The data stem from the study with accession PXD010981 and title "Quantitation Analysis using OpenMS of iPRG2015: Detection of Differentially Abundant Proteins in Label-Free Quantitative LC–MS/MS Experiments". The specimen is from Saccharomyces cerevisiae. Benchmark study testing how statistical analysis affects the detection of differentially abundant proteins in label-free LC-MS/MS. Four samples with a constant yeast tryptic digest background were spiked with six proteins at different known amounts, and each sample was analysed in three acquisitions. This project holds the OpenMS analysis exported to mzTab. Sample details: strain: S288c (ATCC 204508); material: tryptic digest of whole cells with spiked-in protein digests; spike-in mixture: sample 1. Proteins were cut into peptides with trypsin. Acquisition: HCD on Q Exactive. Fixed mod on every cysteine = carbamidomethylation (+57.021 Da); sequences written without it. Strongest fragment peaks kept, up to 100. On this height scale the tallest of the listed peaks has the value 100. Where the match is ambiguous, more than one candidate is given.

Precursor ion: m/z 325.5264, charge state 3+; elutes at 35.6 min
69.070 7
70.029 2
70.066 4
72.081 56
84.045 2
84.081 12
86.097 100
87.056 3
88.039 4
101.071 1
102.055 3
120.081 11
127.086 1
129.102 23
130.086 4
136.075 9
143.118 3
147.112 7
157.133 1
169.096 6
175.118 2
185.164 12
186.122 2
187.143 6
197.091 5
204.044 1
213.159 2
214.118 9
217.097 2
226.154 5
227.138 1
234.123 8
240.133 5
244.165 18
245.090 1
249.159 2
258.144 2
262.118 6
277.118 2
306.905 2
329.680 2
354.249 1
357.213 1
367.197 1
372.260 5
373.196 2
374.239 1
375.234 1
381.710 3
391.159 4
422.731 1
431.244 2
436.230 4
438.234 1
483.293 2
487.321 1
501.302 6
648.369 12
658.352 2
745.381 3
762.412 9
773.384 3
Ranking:
1) IVNFEKPK (confident, 99%)
PTMs: none
Chemical formula: C46H75N11O12
Monoisotopic mass: 973.5597 Da
Precursor mass error: -2.4 ppm
Intensity explained: 82%
Bonds covered: 7 of 7
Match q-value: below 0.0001
Protein match: 26S proteasome regulatory subunit RPN5 (RPN5, Q12250)
Location: 399-406
Neutral mass: 973.557 Da
Peak annotations: {"70.066": "imm(P)", "72.081": "imm(V)", "84.045": "imm(E-H2O)", "84.081": "imm(K-NH3)", "86.097": "imm(L/I)", "87.056": "imm(N)", "102.055": "imm(E)", "120.081": "imm(F)", "129.102": "y(1)-H2O", "130.086": "y(1)-NH3", "147.112": "y(1)", "185.164": "a(2)", "186.122": "int(VN-CO)", "213.159": "b(2)", "214.118": "int(VN)", "226.154": "y(2)-H2O", "227.138": "y(2)-NH3", "234.123": "int(NF-CO)", "240.133": "int(EK-H2O)", "244.165": "y(2)", "258.144": "int(EK)", "262.118": "int(NF)", "277.118": "int(FE)", "354.249": "y(3)-H2O", "372.260": "y(3)", "373.196": "y(6)-NH3++", "381.710": "y(6)++", "391.159": "int(NFE)", "422.731": "y(7)-NH3++", "431.244": "y(7)++", "483.293": "y(4)-H2O", "501.302": "y(4)", "648.369": "y(5)", "745.381": "y(6)-NH3", "762.412": "y(6)"}